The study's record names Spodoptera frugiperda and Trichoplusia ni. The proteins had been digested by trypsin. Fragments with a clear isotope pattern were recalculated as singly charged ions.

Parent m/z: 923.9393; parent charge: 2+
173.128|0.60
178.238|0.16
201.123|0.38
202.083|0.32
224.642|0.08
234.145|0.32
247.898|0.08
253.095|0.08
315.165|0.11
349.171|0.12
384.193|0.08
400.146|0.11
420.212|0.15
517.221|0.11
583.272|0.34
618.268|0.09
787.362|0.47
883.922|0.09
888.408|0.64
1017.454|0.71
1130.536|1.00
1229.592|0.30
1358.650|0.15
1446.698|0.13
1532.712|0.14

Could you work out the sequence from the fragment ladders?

A precursor at m/z 923.9393 with charge 2+ means a neutral mass of 1845.864 Da.

Beginning at water plus a proton (19.018), read the y ions from the C-terminus:
y2 234.145: +215.127 = perhaps K + S (order unknown)
y3 349.171: +115.026 = D
y4 420.212: +71.041 = A
y5 583.272: +163.060 = Y
y7 787.362: +204.090 = perhaps F + G (order unknown)
y8 888.408: +101.046 = T
y9 1017.454: +129.046 = E
y10 1130.536: +113.082 = L/I
y11 1229.592: +99.056 = V
y12 1358.650: +129.058 = E
y14 1532.712: +174.062 = maybe S + S
From the final y ion to the full peptide (MH+): 314.16 = perhaps K + W (order unknown)

b series, N-terminal residue first, counted from a proton (1.007):
b2 201.123: +200.116 = perhaps L/I + S, or T + V (order unknown)
b3 315.165: +114.042 = N
b ion 618.268: +303.103 = residues not identified by this step

From these steps alone: {200.116}N{174.062}EVLET{204.090}YAD{215.127}. Each L may be isoleucine.

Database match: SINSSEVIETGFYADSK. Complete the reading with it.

200.116 = SI (calculated 200.116)
174.062 = SS (calculated 174.064)
204.090 = GF (calculated 204.090)
215.127 = SK (calculated 215.127)
Calculated mass 1845.863 Da; observed 1845.864 Da.

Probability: 99%
Fragment ions: y2 (234.145); y3 (349.171); y4 (420.212); y5 (583.272); y7 (787.362); y8 (888.408); y9 (1017.454); y10 (1130.536); y11 (1229.592); y12 (1358.650); y14 (1532.712); b2 (201.123); b3 (315.165); b6 (618.268); b4-H2O (384.193); a2 (173.128); internal-NS (202.083)